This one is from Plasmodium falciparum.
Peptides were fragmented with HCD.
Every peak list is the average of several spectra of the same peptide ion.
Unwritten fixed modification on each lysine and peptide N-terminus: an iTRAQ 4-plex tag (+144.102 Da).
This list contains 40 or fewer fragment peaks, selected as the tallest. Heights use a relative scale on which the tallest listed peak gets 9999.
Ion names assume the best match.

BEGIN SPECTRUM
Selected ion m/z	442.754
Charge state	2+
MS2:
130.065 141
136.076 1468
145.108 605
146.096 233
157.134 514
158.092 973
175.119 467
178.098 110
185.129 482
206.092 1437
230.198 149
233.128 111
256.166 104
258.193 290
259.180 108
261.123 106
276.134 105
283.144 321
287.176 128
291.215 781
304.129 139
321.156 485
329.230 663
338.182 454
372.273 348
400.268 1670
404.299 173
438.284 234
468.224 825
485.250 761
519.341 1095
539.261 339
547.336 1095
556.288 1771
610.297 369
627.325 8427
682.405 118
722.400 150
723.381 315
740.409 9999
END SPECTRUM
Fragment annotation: [(627.325, "y6"), (556.288, "y5"), (400.268, "b3"), (136.076, "immonium Y"), (519.341, "a4"), (547.336, "b4"), (485.250, "y4"), (329.230, "b2"), (145.108, "tag ion"), (338.182, "y3"), (372.273, "a3"), (258.193, "b1"), (230.198, "a1")]
Likeliest peptide: LAAFYGV 0.95
Modified residues: only the fixed ones
Theoretical neutral mass: 883.4925 Da
Bond coverage: 4 of 6